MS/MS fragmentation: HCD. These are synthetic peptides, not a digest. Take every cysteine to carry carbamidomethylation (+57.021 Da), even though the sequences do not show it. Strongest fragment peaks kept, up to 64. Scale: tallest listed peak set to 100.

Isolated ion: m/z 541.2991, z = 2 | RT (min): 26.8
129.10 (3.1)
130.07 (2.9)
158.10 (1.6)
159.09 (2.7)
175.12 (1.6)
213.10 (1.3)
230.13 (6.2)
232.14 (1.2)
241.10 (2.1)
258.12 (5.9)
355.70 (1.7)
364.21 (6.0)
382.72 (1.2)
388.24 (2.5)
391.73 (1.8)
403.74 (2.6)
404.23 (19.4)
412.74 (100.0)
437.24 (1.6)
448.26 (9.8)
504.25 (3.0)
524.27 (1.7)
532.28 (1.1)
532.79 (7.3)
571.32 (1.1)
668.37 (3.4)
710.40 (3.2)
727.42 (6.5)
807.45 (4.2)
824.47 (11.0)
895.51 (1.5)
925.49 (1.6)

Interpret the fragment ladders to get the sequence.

The precursor m/z of 541.2991 at charge 2+ translates to a neutral mass of 1080.584 Da.

y fragments, read from the C-terminus, starting with one water and one proton (19.018):
y1 175.12: +156.10 = R
y2 232.14: +57.02 = G
y3 388.24: +156.10 = R
y 727.42: +339.18 = a gap (residues unknown)
y 824.47: +97.05 = P
y 895.51: +71.04 = A
Subtracting the last y ion from MH+: 186.08 = W

What the steps support is WAP(339.18 Da)RGR; they leave the rest open.

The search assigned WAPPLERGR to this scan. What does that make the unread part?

339.18 = PLE (calculated 339.179)
The whole peptide comes to 1080.583 Da, against 1080.584 measured.

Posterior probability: 99%
Annotation: 175.12 = y1; 232.14 = y2; 388.24 = y3; 727.42 = y6; 364.21 = y6^2; 824.47 = y7; 412.74 = y7^2; 895.51 = y8; 448.26 = y8^2; 258.12 = b2; 710.40 = y6-17; 355.70 = y6-17^2; 807.45 = y7-17; 403.74 = y7-18^2; 404.23 = y7-17^2; 230.13 = a2; 532.79 = parent-17^2; 437.24 = int(PPLE); 159.09 = immonium W